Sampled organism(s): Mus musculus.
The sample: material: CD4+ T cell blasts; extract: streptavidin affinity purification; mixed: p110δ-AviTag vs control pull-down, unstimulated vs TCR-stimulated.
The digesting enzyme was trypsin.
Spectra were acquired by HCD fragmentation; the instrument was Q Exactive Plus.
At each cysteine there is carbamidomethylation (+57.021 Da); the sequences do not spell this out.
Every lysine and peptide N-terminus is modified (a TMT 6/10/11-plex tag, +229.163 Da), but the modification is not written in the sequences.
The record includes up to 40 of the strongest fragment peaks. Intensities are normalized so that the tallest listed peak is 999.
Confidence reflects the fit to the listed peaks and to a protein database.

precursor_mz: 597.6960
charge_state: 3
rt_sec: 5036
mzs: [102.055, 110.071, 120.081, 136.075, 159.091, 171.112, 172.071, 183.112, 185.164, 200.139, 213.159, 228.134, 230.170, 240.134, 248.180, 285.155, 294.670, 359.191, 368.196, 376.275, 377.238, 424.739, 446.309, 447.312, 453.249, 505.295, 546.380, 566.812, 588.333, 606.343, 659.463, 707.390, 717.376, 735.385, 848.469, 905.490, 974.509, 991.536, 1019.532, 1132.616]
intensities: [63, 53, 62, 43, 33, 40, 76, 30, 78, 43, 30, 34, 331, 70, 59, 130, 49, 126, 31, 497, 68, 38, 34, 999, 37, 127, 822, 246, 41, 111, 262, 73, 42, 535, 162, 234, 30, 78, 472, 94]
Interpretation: FQTELGNLLVAK 99%
Modifications: only the fixed ones | Chemical formula: C77[13C]8H141N17[15N]2O22 | Error: -2.6 ppm | Matched intensity: 86% | Bond coverage: 11 of 11 | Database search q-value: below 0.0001 | Source protein: Guanylate-binding protein 2 (Gbp2, Q9Z0E6) | Residues: 378-389 | Organism: Mus musculus | Precursor neutral mass: 1790.066 Da | Order taken from the database: none
Peak identities: 447.312 = y2+, 546.380 = y3+, 735.385 = b4+, 376.275 = y1+, 1019.532 = b7+, 230.170 = whole tag, 659.463 = y4+, 905.490 = b6+, 848.469 = b5+, 285.155 = LGN internal, 505.295 = b2+, 606.343 = b3+, 1132.616 = b8+, 991.536 = a7+, 185.164 = LV-CO internal, 172.071 = GN internal, 707.390 = a4+, 377.238 = b1+, 102.055 = immonium E, 120.081 = immonium F, 200.139 = NL-CO internal, 717.376 = b4-H2O+, 588.333 = b3-H2O+, 171.112 = LG internal, 228.134 = NL internal, 213.159 = LV internal